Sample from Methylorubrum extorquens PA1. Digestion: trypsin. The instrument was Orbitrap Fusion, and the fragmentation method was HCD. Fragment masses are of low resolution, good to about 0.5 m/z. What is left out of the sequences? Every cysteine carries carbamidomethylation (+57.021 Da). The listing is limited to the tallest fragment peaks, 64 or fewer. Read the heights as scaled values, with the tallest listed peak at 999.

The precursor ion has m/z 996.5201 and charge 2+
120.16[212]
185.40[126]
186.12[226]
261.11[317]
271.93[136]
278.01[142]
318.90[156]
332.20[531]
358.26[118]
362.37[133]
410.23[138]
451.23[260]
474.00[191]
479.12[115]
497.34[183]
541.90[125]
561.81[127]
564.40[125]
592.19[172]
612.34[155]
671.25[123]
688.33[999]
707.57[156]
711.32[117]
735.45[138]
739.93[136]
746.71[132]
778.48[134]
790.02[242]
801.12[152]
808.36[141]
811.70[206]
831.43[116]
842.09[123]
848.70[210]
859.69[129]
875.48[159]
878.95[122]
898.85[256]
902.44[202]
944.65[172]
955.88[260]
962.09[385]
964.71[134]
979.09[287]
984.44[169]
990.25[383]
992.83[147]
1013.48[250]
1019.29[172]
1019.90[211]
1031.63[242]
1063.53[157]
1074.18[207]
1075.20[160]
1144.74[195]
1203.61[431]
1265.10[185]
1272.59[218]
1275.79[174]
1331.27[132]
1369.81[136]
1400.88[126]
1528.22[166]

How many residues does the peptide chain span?
19 residues in total.

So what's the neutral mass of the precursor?
With 1.00728 as the proton mass, (m/z − 1.00728) × 2 = 1991.026 Da.

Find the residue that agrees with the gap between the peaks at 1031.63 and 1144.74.
The distance between the peaks is 113.11, which fits the residue mass of leucine or isoleucine (L/I), 113.08.

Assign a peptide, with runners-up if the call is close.
M(ox)LAFLGAQLELTPGAQGMK (near certain)

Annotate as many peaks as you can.
y7 688.33; b3 332.20; b11 1203.61; b2 261.11; a4 451.23; y10-H2O 1013.48; y10 1031.63; y12 1272.59; imm(F) 120.16; y9 902.44; y11 1144.74; b5 592.19; y2 278.01; y14 1400.88; a5 564.40; y7-NH3 671.25; b8-NH3 831.43; b4 479.12

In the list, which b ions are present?
b2, b3, b4, b5 and b11.